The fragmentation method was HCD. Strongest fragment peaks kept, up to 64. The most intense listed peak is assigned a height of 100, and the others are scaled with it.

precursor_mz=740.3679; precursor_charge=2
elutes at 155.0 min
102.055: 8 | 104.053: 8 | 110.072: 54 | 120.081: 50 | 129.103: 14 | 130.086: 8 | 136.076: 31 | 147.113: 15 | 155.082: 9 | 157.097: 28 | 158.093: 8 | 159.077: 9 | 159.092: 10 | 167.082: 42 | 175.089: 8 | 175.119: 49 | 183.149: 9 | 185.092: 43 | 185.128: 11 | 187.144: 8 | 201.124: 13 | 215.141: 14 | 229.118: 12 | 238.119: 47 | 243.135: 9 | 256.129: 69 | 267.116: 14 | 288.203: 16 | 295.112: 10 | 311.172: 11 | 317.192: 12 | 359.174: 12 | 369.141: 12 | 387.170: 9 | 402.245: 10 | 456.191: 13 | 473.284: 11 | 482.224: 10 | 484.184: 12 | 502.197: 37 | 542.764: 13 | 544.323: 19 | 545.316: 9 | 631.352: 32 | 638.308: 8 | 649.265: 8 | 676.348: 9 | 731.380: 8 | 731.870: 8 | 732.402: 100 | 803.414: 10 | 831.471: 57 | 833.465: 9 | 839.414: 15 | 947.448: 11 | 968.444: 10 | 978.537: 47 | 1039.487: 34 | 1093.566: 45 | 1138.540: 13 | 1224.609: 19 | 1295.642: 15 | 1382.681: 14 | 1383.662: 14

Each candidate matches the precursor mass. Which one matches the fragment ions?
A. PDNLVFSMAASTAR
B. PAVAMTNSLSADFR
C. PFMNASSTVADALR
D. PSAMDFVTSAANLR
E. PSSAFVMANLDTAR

D: PSAMDFVTSAANLR. The b and y ion matches total 2 for A, 2 for B, 3 for C, 18 for D and 4 for E.

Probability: 99%
Peak assignments: y7+ (732.402); b3+ (256.129); y8+ (831.471); F immonium (120.081); y1+ (175.119); y9+ (978.537); b3-H2O+ (238.119); y10+ (1093.566); b2+ (185.092); b2-H2O+ (167.082); b5+ (502.197); y6+ (631.352); a2+ (157.097); y5+ (544.323); y11+ (1224.609); y2+ (288.203); y12+ (1295.642); y13+ (1382.681); int(VT) (201.124); a4+ (359.174); b5-H2O+ (484.184); y4+ (473.284); y3+ (402.245); b4+ (387.170); int(SA) (159.077); y1-NH3+ (158.093); b6+ (649.265); M immonium (104.053)